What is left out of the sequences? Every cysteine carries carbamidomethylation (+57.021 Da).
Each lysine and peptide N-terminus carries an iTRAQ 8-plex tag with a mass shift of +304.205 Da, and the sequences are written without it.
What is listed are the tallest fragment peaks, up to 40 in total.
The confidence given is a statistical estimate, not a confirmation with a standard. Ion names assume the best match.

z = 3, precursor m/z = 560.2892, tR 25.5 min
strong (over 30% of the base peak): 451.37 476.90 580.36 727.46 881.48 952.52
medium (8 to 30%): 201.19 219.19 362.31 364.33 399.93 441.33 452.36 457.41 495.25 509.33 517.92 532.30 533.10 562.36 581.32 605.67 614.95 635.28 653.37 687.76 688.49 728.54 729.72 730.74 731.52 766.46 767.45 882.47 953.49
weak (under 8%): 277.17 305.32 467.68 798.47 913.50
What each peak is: 451.37: y_1, 580.36: y_2, 476.90: b_7^2+, 727.46: y_3, 952.52: b_7, 881.48: b_6, 766.46: b_5, 614.95: b_9^2+, 364.33: y_3^2+, 441.33: b_6^2+, 509.33: b_2, 653.37: b_4, 562.36: y_2-H2O, 581.32: y_2 13C, 399.93: y_4^2+, 953.49: b_7 13C, 452.36: y_1 13C, 728.54: y_3 13C, 457.41: y_5^2+, 635.28: b_4-H2O, 882.47: b_6 13C, 362.31: b_1, 767.45: b_5 13C, 913.50: y_5, 467.68: b_7-H2O^2+, 798.47: y_4
Peptide call: GM[Oxidation]GSLDAM[Oxidation]EK (0.99)
Mass error: -4.1 ppm
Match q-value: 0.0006
Stretches of unproven order: G3-S4

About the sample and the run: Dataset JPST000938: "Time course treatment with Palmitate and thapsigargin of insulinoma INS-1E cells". The sample is from Rattus rattus. The enzyme used for digestion was trypsin. MS instrument: LTQ Orbitrap Velos | fragmentation: CID. Fragment tolerance: 0.5 m/z.